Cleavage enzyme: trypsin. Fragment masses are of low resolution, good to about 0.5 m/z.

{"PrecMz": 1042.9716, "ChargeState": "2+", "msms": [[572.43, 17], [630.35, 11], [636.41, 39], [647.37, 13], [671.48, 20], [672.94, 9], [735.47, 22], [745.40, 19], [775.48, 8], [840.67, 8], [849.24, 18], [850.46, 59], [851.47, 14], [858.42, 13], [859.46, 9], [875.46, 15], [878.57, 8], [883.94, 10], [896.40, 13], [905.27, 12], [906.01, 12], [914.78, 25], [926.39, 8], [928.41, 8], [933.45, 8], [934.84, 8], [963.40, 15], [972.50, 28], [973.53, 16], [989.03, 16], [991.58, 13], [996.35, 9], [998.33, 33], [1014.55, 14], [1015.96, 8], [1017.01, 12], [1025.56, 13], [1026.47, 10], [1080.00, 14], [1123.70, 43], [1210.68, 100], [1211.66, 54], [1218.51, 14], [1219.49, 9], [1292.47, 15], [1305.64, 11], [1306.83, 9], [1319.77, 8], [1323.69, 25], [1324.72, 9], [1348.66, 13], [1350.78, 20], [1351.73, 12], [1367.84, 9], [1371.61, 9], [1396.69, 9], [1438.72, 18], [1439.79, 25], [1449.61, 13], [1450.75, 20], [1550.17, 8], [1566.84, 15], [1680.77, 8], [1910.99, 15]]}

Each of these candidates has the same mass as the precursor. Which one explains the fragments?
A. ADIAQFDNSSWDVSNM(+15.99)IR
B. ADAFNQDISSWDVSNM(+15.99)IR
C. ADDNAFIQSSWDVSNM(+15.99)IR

Selected: B, ADAFNQDISSWDVSNM(+15.99)IR.

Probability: 99%
Interpreted peaks:
636.41 y5
735.47 y6 +V
850.46 y7 +D
1123.70 y9 +SW
1210.68 y10 +S
1323.69 y11 +I
1438.72 y12 +D
1566.84 y13 +Q
1680.77 y14 +N
914.78 y15(2+) +F
647.37 b6
875.46 b8 +DI
1350.78 b12
1449.61 b13 +V
1910.99 b17
630.35 b6-17
745.40 b7-17
858.42 b8-17
1218.51 b11-17
851.47 y7 isotope
1211.66 y10 isotope
1219.49 b11-17 isotope
1324.72 y11 isotope
1351.73 b12 isotope